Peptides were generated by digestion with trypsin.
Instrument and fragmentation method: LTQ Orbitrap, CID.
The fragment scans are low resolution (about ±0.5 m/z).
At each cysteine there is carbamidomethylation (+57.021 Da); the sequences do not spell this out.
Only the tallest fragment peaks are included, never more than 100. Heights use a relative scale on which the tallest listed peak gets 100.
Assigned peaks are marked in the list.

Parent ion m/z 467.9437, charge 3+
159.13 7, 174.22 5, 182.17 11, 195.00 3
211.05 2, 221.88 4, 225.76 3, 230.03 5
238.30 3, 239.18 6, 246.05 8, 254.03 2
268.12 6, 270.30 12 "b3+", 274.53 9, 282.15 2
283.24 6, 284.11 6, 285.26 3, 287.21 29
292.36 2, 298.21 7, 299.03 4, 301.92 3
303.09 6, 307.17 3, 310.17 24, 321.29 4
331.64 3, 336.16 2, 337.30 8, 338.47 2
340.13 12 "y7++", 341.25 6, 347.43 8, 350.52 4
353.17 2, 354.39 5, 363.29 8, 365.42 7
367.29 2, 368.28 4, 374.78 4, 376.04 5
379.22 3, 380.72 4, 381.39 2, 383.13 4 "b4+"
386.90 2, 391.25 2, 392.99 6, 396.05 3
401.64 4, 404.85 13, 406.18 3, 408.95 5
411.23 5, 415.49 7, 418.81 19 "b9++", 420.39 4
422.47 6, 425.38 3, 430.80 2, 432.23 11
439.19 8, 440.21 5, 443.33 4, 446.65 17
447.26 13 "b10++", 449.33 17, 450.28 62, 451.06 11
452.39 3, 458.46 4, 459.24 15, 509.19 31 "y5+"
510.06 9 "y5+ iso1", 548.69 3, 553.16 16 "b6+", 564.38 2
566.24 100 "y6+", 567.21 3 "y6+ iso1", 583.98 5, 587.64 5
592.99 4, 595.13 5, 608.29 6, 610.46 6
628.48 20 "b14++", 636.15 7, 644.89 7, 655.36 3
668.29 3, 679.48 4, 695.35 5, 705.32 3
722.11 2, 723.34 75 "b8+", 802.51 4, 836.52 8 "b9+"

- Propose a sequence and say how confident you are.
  {"IGVIGLGLIGGSM(ox)AK": "99%"}

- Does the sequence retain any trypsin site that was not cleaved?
  Missed sites: 0.

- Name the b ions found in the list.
  b3, b4, b6, b8, b9, b10 and b14.

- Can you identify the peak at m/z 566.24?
  Ion: y6+. m/z: 566.24. Corresponds to the last 6 residues (GGSMAK), charge 1+.